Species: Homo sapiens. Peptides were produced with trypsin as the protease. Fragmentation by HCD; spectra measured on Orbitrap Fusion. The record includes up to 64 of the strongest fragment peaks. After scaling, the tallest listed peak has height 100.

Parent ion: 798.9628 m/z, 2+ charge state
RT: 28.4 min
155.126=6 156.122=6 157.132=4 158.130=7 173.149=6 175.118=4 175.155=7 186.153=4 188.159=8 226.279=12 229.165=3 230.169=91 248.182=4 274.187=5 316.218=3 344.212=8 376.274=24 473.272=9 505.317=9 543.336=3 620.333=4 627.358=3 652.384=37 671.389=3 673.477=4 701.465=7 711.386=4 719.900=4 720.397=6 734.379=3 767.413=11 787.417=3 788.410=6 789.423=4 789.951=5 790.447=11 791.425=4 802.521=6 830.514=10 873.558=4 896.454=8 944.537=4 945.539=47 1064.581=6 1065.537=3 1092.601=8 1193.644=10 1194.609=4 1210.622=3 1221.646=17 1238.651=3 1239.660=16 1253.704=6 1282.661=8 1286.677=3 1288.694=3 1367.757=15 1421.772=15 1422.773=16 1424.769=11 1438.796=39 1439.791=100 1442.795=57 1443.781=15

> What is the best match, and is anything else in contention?
[TMT6plex]-NK[TMT6plex]EDFEK[TMT6plex]
Posterior probability: 99%

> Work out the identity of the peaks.
376.27 [y1] | 505.32 [y2] | 652.38 [y3] | 767.41 [y4] | 896.45 [y5] | 1253.70 [y6] | 627.36 [y6^2+] | 344.21 [b1] | 701.47 [b2] | 830.51 [b3] | 945.54 [b4] | 473.27 [b4^2+] | 1092.60 [b5] | 1221.65 [b6] | 316.22 [a1] | 673.48 [a2] | 802.52 [a3] | 789.95 [precursor-H2O^2+] | 790.45 [precursor-NH3^2+] | 230.17 [cleaved tag]

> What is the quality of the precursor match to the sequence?
The computed m/z is 798.9637; the error is therefore -1.1 ppm.